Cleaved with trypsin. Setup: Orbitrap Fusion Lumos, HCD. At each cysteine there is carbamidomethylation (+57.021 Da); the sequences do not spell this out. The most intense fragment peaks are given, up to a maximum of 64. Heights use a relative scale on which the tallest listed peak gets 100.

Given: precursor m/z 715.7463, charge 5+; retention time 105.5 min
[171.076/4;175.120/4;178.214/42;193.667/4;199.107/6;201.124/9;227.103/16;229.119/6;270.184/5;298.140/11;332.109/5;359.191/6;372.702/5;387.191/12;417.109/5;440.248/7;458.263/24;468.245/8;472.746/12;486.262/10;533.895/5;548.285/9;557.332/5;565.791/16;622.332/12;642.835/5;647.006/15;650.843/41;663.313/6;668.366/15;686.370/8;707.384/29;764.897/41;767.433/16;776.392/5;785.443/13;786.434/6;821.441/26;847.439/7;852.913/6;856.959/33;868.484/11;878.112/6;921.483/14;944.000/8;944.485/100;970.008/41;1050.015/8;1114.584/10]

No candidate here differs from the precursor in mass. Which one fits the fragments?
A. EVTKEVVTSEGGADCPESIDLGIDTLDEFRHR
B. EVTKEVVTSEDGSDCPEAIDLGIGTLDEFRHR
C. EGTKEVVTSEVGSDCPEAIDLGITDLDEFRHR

EVTKEVVTSEDGSDCPEAIDLGIGTLDEFRHR (B).

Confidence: 98%
Peak annotations: 175.120 is y1+, 199.107 is internal-PE-CO, 201.124 is a2+, 227.103 is internal-PE, 229.119 is b2+, 298.140 is internal-PEA, 332.109 is internal-SED, 359.191 is internal-TKE, 372.702 is y5++, 387.191 is internal-GTLD, 440.248 is b4-H2O+, 458.263 is b4+, 565.791 is y9++, 622.332 is y10++, 647.006 is y17+++, 650.843 is y11++, 668.366 is b6-H2O+, 686.370 is b6+, 707.384 is y12++, 764.897 is y13++, 767.433 is b7-H2O+, 785.443 is b7+, 821.441 is y14++, 856.959 is y15++, 868.484 is b8-H2O+, 921.483 is y16++, 970.008 is y17++, 1050.015 is y18++